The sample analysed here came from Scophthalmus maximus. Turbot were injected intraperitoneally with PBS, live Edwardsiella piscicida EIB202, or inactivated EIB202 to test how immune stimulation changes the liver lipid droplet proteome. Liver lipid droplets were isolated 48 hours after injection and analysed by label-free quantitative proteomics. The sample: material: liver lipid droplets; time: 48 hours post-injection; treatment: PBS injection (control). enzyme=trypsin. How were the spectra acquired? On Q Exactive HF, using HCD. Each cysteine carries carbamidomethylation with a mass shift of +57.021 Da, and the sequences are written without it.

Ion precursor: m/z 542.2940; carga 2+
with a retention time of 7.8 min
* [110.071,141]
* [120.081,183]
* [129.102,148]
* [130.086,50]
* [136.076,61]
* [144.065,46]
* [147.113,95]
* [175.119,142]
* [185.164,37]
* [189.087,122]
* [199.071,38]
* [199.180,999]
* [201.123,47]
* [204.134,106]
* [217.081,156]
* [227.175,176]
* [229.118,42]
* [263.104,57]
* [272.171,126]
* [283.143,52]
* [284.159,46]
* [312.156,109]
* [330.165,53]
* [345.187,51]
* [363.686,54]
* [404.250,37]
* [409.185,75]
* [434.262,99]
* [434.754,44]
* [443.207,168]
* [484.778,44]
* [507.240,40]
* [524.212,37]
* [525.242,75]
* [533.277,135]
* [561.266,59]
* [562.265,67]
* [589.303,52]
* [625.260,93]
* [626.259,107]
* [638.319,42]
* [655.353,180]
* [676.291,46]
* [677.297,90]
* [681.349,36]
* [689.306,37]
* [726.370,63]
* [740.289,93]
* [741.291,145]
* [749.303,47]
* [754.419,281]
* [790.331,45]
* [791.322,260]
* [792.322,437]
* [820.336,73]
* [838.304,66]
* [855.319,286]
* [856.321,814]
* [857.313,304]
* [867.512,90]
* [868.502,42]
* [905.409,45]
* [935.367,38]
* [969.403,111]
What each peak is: y1 +K at 147.113; y2 +G at 204.134; y4 +TV at 404.250; y6 +NH at 655.353; y7 +V at 754.419; y8 +I at 867.512; y8^2 at 434.262; y9^2 +T at 484.778; b2 +DT at 217.081; b3 +I at 330.165; y1-18 at 129.102; y1-17 at 130.086; y6-17 at 638.319; b2-18 at 199.071; b3-18 at 312.156; a2 at 189.087; imm. H at 110.071
Best match: DTIVNHTVGK
How sure: secure
Mods: none; Calculated mass: 1082.5720 Da; Share of listed intensity explained: 23%; Backbone bonds with an ion: 7 of 9; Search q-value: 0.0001; Residues the ladder does not order: N5-H6, T7-V8